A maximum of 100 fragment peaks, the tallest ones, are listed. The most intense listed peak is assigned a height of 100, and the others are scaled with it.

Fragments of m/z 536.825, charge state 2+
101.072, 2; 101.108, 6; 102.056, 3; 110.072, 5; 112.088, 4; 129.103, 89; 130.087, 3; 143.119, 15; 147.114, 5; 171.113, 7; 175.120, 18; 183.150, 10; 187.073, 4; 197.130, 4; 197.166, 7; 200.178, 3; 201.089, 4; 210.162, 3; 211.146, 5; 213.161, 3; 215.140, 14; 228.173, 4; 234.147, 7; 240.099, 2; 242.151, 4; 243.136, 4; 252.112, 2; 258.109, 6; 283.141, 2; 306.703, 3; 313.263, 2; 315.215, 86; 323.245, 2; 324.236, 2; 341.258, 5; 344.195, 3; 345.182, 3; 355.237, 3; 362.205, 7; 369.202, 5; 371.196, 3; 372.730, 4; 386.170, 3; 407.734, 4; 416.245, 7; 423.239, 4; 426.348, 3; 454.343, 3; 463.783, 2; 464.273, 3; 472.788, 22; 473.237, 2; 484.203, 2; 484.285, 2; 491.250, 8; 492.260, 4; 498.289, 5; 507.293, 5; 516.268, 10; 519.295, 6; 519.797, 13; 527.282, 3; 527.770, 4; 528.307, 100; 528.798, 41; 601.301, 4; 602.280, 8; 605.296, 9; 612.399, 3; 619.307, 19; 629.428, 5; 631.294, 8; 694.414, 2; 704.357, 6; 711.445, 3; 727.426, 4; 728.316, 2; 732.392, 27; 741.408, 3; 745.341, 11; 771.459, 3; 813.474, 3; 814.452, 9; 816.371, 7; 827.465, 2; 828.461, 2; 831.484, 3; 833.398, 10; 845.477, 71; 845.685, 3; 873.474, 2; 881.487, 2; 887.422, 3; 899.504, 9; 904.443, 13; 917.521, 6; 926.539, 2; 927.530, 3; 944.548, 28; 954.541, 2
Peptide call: KVLIQEQSK (0.99)
Elemental formula: C47H85N13O15; Calculated monoisotopic mass: 1071.6288 Da; Matched intensity: 49%; Source protein: Chaperone protein HtpG (htpG, A0A8S0XBU3); Measured neutral mass: 1071.635 Da; Residues whose order the peaks leave open: none
Matched peaks:
  147.114 y1
  234.147 y2
  362.205 y3
  491.250 y4
  619.307 y5
  732.392 y6
  845.477 y7
  423.239 y7²⁺
  944.548 y8
  228.173 b2
  341.258 b3
  454.343 b4
  711.445 b6
  926.539 b8
  129.103 y1-H2O
  130.087 y1-NH3
  344.195 y3-H2O
  345.182 y3-NH3
  473.237 y4-H2O
  601.301 y5-H2O
  602.280 y5-NH3
  827.465 y7-H2O
  828.461 y7-NH3
  927.530 y8-NH3
  210.162 b2-H2O
  211.146 b2-NH3
  323.245 b3-H2O
  324.236 b3-NH3
  694.414 b6-NH3
  101.108 a1
  200.178 a2
  313.263 a3
  426.348 a4
  528.307 precursor-NH3²⁺
  355.237 LIQ internal
  371.196 IQE internal
  386.170 QEQ internal
  101.072 imm(Q)
  102.056 imm(E)
Another precursor seems to contribute: EGAANDFGHR, 2+, precursor 537.24. Ions: y1 175.120, b2 187.073, b3 258.109, y3 369.202, y4 516.268, y6 745.341, y8 887.422

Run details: Derived from Acididesulfobacillus acetoxydans. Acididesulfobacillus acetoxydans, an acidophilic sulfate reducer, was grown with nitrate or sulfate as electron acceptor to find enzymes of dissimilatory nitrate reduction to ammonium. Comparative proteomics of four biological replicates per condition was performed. Experimental condition: strain: DSM 29876; material: cells; medium: anoxic basal medium with glycerol and yeast extract; time: mid-exponential phase; treatment: nitrate as electron acceptor (20 mM nitrate). enzyme=trypsin. Acquisition details: instrument Orbitrap Exploris 480, fragmentation HCD.